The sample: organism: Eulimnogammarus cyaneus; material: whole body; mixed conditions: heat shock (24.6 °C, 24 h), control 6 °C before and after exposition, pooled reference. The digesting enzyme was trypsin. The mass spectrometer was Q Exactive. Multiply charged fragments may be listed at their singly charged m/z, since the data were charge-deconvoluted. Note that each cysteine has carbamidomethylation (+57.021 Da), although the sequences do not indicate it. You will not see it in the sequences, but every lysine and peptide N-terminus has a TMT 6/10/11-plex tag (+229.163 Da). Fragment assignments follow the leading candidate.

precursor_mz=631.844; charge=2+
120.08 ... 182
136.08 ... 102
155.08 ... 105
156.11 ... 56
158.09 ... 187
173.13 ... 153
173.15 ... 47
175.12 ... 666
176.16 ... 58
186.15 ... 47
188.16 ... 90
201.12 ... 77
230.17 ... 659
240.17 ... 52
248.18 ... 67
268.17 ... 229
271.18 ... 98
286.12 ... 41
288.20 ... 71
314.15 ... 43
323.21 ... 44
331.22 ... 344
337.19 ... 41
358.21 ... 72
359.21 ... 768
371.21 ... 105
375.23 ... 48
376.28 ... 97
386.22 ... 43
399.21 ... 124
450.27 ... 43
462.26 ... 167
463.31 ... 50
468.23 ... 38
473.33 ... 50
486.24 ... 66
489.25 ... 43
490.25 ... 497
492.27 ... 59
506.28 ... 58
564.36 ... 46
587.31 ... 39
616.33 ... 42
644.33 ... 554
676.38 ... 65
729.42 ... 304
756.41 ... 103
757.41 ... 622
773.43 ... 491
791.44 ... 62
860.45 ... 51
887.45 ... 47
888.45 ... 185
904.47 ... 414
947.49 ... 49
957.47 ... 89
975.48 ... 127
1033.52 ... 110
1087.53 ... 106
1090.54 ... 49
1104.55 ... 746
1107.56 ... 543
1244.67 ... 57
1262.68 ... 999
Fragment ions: 175.12 -> y1 +R | 288.20 -> y2 +L | 506.28 -> y4 +M(+15.99)A | 676.38 -> y6 +GL | 773.43 -> y7 +P | 904.47 -> y8 +M | 359.21 -> b1 +E | 490.25 -> b2 +M | 587.31 -> b3 +P | 644.33 -> b4 +G | 757.41 -> b5 +L | 975.48 -> b7 +M(+15.99)A | 158.09 -> y1-17 | 271.18 -> y2-17 | 489.25 -> y4-17 | 756.41 -> y7-17 | 887.45 -> y8-17 | 957.47 -> b7-18 | 331.22 -> a1 | 462.26 -> a2 | 616.33 -> a4 | 729.42 -> a5 | 947.49 -> a7 | 1262.68 -> parent | 155.08 -> PG internal | 268.17 -> PGL internal | 286.12 -> MPG internal | 399.21 -> MPGL internal | 486.24 -> PGLM(+15.99)A internal | 230.17 -> cleaved tag
Call: EMPGLM(+15.99)ALR [very strong, 99%]
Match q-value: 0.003 | Measured neutral mass: 1261.673 Da | Residues the ladder does not order: M6-A7